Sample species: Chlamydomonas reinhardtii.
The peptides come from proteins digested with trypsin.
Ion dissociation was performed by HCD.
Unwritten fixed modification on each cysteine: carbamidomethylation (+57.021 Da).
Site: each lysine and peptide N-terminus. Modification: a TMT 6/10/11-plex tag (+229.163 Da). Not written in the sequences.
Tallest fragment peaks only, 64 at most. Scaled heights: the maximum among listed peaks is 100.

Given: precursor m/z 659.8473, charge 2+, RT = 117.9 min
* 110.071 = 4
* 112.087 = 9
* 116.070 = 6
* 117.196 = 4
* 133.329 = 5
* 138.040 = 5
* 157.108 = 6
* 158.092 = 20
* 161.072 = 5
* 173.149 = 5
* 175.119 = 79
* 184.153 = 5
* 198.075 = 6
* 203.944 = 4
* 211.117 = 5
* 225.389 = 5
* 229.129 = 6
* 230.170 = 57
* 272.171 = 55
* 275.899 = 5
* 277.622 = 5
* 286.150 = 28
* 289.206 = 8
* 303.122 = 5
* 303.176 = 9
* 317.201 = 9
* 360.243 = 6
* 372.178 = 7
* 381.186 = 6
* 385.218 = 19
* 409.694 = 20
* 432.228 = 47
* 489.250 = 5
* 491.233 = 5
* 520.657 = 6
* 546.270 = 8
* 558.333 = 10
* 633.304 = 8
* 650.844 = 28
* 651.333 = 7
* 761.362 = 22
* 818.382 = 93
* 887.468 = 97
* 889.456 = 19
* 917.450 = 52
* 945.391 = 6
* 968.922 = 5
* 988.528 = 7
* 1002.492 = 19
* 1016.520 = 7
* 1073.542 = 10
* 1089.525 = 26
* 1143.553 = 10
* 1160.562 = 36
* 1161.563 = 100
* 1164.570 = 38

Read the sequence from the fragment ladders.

A neutral mass of 1317.680 Da follows from the precursor at m/z 659.8473 with charge 2+.

y ladder from the C-terminus, baseline water + proton = 19.018:
y1 175.119: +156.101 = R
y 303.176: +128.057 = a gap consistent with Q, or A + G
y 558.333: +255.157 = a gap consistent with R + V
y 887.468: +329.135 = a stretch of undetermined residues
y 1002.492: +115.024 = D
Beyond the last y ion, up to the whole peptide (MH+): 316.20 = S with the terminal +229.16

b series, N-terminal end first, starting from the mass of a proton (1.007):
b1 317.201: +316.194 = S with the terminal +229.16
b2 432.228: +115.027 = D
b3 489.250: +57.022 = G
b4 546.270: +57.020 = G
b5 633.304: +87.034 = S
b6 761.362: +128.058 = Q
b7 818.382: +57.020 = G
b8 917.450: +99.068 = V
b9 1016.520: +99.070 = V
b10 1073.542: +57.022 = G
Subtracting water and the last b ion from MH+: 227.13 = a gap consistent with A + R, or L/I + N, or Q + V

Joining the ladders at b 1073.542 and y 175.119: 71.03 = A

For the matched peptide, SDGGSQGVVGAR, the calculated mass is 1317.684 Da.

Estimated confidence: 99%
Fragment annotation:
ion	m/z
y1	175.119
y3	303.176
y6	558.333
y10	887.468
y11	1002.492
b1	317.201
b2	432.228
b3	489.250
b4	546.270
b5	633.304
b6	761.362
b7	818.382
b8	917.450
b9	1016.520
b10	1073.542
y1-H2O	157.108
y1-NH3	158.092
y2-NH3	229.129
y3-NH3	286.150
y4-NH3	385.218
a1	289.206
a8	889.456
a9	988.528
p-H2O++	650.844
p-NH3++	651.333
immonium R-NH3	112.087
tag ion	230.170